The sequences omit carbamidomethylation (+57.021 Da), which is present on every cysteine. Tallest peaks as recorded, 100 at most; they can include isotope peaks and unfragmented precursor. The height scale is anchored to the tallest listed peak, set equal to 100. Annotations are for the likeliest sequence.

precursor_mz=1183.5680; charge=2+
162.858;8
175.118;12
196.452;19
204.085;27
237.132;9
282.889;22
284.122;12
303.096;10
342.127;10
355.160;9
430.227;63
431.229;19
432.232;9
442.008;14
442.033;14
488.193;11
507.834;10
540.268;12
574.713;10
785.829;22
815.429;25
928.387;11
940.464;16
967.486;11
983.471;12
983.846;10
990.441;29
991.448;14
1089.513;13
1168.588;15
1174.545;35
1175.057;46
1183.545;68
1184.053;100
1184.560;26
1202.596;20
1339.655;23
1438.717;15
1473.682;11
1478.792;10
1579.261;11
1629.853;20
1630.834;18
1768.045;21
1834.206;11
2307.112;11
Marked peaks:
y1 +R 175.118
y9 990.441
y10 +V 1089.513
y11 +L 1202.596
y12 +H 1339.655
y13 +V 1438.717
y18 2+ 983.471
b5 488.193
b9 928.387
b14-NH3 1473.682
prec-H2O 2+ 1174.545
prec 2+ 1183.545
PDE internal 342.127
y9 isotope 991.448
prec-H2O 2+ isotope 1175.057
prec 2+ isotope 1184.053
prec 2+ 2nd isotope 1184.560
Rank 1: EGDVSPDEVVHLVNEGLSEGER 0.90
Elemental formula: C98H156N28O40 | Error: +7.6 ppm | Bond coverage: 8 of 21 | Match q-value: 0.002 | From protein: Adenosine deaminase (ADA, A0A671UZQ4) | Residues: 194-215 | Organism: Sparus aurata | Precursor neutral mass: 2365.121 Da | Residues the ladder does not order: E1-V4, P6-V9, N14-E21

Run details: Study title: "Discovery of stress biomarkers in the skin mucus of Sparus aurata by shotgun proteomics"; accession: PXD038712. Source organism: Sparus aurata. Sample details: material: skin mucus; treatment: repeated net-handling. The digest was prepared with trypsin. Spectrometer: Q Exactive.